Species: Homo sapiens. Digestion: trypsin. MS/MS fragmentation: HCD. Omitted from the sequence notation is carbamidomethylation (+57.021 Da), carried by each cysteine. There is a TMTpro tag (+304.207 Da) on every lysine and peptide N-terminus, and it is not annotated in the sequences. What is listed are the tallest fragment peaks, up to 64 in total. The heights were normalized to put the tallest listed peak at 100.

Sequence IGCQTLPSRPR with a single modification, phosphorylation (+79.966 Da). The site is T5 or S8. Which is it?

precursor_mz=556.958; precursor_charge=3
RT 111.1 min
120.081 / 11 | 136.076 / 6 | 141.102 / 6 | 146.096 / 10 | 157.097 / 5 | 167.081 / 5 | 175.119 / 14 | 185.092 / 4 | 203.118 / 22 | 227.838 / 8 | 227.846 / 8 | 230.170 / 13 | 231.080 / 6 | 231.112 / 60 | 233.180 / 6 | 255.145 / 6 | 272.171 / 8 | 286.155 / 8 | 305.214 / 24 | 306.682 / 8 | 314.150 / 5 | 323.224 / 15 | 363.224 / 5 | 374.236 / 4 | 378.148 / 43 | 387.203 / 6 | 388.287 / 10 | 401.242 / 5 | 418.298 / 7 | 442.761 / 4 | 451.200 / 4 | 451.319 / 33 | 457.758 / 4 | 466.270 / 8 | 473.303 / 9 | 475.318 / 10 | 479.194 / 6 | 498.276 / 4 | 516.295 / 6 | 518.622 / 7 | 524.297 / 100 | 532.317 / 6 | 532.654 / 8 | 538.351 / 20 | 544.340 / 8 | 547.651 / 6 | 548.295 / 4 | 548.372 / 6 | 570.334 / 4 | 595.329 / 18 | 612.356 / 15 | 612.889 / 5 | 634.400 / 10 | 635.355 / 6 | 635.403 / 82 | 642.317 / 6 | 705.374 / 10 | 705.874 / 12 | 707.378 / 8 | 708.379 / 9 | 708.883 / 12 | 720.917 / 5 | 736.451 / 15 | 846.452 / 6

The site is T5, and the peptide is written IGCQT[Phospho]LPSRPR. The signal assigned to y5(2+) at 306.682, y6(2+) at 363.224 and y5 at 612.356 is compatible with T5 and not with S8.

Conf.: 0.99
Fragment assignments:
m/z 175.119: y1
m/z 272.171: y2
m/z 612.356: y5
m/z 306.682: y5(2+)
m/z 363.224: y6(2+)
m/z 418.298: b1
m/z 475.318: b2
m/z 635.355: b3
m/z 255.145: y2-NH3
m/z 498.276: y4-NH3
m/z 595.329: y5-NH3
m/z 846.452: b5-H3PO4
m/z 524.297: precursor-H3PO4(3+)
m/z 305.214: whole tag